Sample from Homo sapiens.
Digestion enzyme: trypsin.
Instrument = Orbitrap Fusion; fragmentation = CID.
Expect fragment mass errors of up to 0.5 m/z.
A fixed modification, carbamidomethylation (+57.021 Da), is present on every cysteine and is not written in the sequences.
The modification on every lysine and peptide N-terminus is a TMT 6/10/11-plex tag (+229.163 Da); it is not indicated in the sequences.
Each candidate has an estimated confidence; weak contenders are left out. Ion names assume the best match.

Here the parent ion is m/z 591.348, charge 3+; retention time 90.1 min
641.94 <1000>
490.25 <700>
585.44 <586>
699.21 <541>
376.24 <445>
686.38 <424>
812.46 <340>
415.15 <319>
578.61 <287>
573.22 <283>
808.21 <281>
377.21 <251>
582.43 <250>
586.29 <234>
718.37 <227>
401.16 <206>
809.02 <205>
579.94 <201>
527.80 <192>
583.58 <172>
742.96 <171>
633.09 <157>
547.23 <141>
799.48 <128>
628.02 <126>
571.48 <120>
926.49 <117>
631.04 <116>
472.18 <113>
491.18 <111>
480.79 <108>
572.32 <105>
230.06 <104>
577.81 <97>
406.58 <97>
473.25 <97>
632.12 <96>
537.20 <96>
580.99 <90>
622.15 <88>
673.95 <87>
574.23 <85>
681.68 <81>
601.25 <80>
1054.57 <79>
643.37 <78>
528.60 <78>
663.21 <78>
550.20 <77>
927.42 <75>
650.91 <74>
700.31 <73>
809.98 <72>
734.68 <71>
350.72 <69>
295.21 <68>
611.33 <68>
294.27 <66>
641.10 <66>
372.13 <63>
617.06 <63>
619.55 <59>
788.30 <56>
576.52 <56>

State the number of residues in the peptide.
Residues: 11.

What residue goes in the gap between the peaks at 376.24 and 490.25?
The residue matching the gap of 114.01 is asparagine (N), residue mass 114.04.

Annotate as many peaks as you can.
[(376.24, "y1"), (490.25, "y2"), (295.21, "y3²⁺"), (718.37, "y4"), (480.79, "y6²⁺"), (537.20, "y7²⁺"), (812.46, "b5"), (406.58, "b5²⁺"), (926.49, "b6"), (1054.57, "b7"), (527.80, "b7²⁺"), (641.94, "b9²⁺"), (699.21, "b10²⁺"), (585.44, "prec-H2O³⁺"), (491.18, "y2+i"), (927.42, "b6+i")]

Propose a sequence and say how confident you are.
NELLLNQEVNK
Probability: 99%

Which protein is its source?
Nesprin-2 (SYNE2, Q8WXH0), residues 2965 to 2975.